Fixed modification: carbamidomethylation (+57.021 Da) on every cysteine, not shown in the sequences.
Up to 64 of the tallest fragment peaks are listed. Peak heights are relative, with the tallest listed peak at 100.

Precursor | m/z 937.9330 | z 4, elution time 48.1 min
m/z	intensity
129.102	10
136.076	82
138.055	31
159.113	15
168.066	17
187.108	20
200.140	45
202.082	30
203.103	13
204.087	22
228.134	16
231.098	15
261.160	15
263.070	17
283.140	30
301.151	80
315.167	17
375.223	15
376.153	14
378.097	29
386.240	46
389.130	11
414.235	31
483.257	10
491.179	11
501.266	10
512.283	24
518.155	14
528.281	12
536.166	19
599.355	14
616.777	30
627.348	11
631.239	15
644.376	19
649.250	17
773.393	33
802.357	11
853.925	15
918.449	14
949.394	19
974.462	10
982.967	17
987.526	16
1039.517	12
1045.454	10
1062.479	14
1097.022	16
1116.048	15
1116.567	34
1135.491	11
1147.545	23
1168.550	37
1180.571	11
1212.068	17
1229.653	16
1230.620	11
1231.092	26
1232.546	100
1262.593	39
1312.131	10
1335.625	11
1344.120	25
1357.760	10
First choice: VSNISADDM[Oxidation]LYTETDLEESM[Oxidation]DKIETINFHEVK
Estimated confidence: 0.99
Alternatives: none in contention
Chemical formula: C159H250N38O62S2
Precursor mass error: +0.3 ppm
Matched intensity: 67%
Measured neutral mass: 3747.703 Da
Fragment ions:
129.102 → y1-H2O
136.076 → imm(Y)
159.113 → a2
187.108 → b2
200.140 → NI-CO internal
202.082 → SN internal
203.103 → TE-CO internal
228.134 → NI internal
231.098 → TE internal
263.070 → DM[Oxidation] internal
283.140 → b3-H2O
301.151 → b3
315.167 → SNI internal
375.223 → y3
376.153 → DM[Oxidation]L internal
378.097 → DDM[Oxidation] internal
386.240 → a4
389.130 → SADD internal
414.235 → b4
483.257 → b5-H2O
491.179 → DDM[Oxidation]L internal
501.266 → b5
512.283 → y4
773.393 → y6
802.357 → b8
853.925 → y14^2
918.449 → y15^2
949.394 → b9
974.462 → y16-NH3^2
982.967 → y16^2
987.526 → y8
1039.517 → y17^2
1045.454 → b10-NH3
1062.479 → b10
1097.022 → y18^2
1116.567 → y9
1147.545 → y19^2
1212.068 → y20^2
1229.653 → y10
1262.593 → y21^2
1312.131 → y22-CH4SO^2
1344.120 → y22^2

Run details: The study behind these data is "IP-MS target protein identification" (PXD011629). Monoclonal antibodies were used to immunoprecipitate their target proteins from cell culture extracts, maize or zebrafish tissue lysates. The specific bands, identified by comparison with a negative antibody control on SDS-PAGE and Western blot, were excised and analysed by LC-MS/MS to identify the antigen. Recorded for this sample: material: SDS-PAGE gel band of immunoprecipitate; treatment: immunoprecipitation with monoclonal antibody; extract: antibody pull-down, in-gel digest. The proteins underwent trypsin digestion. Fragmentation by HCD.